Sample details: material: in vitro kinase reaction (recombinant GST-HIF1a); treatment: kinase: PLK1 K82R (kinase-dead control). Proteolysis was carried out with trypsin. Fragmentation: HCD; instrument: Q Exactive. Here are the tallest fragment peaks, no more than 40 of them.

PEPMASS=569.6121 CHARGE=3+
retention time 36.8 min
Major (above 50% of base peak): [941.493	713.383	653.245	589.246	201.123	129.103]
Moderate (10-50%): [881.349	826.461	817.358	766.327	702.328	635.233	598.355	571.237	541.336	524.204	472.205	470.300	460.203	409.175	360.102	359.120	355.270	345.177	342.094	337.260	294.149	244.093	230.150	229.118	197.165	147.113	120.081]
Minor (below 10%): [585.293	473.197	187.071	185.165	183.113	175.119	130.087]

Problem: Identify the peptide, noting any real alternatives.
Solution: KLLDAGDLDIEDDM[+15.9949]K 99%

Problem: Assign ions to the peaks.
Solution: y(1) at 147.113; y(2) at 294.149; y(3) at 409.175; y(4) at 524.204; y(5) at 653.245; y(6) at 766.327; y(7) at 881.349; b(3) at 355.270; b(4) at 470.300; b(5) at 541.336; b(6) at 598.355; b(7) at 713.383; b(8) at 826.461; b(9) at 941.493; y(1)-H2O at 129.103; y(1)-NH3 at 130.087; y(2)-CH4SO at 230.150; y(3)-CH4SO at 345.177; y(4)-CH4SO at 460.203; y(5)-CH4SO at 589.246; y(5)-H2O at 635.233; y(6)-CH4SO at 702.328; y(7)-CH4SO at 817.358; b(3)-H2O at 337.260; internal DA at 187.071; internal LD-CO at 201.123; internal LD at 229.118; internal DAG at 244.093; internal EDD-H2O at 342.094; internal DAGD at 359.120; internal EDD at 360.102

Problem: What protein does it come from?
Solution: Hypoxia-inducible factor 1-alpha (HIF1A, Q16665), residues 71 to 85.